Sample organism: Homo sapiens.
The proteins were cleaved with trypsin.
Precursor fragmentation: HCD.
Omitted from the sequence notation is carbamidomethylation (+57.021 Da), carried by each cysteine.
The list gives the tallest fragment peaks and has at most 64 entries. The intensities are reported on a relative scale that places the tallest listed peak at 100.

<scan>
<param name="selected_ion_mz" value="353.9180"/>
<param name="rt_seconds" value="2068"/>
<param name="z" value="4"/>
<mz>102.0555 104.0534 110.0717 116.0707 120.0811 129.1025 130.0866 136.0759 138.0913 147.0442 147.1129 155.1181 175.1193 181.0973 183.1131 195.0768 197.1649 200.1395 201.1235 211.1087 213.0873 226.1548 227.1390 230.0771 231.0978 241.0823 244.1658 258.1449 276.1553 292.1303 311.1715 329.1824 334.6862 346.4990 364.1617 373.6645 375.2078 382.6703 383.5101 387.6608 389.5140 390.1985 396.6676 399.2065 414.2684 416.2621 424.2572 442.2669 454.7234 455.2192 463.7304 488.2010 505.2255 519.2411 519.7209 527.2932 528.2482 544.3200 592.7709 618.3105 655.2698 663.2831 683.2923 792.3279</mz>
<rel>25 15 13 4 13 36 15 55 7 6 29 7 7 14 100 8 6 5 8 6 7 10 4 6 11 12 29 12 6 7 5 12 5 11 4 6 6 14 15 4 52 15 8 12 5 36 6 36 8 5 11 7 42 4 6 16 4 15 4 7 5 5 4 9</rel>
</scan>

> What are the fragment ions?
* 147.1129 = y1 +K
* 244.1658 = y2 +P
* 375.2078 = y3 +M
* 334.6862 = y5(2+) +RH
* 399.2065 = y6(2+) +E
* 463.7304 = y7(2+) +E
* 528.2482 = y8(2+) +E
* 592.7709 = y9(2+) +E
* 519.7209 = b8(2+)
* 129.1025 = y1-H2O
* 130.0866 = y1-NH3
* 226.1548 = y2-H2O
* 227.1390 = y2-NH3
* 390.1985 = y6-H2O(2+)
* 454.7234 = y7-H2O(2+)
* 455.2192 = y7-NH3(2+)
* 519.2411 = y8-H2O(2+)
* 211.1087 = b2-H2O
* 102.0555 = a1
* 201.1235 = a2
* 104.0534 = immonium M
* 110.0717 = immonium H

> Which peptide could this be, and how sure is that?
EVEEEERHMPK (99%)

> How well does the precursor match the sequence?
Calc. m/z 353.9173, error +1.9 ppm.

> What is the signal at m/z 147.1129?
m/z 147.1129 is labelled y1, which refers to the last residue (K), charge 1+.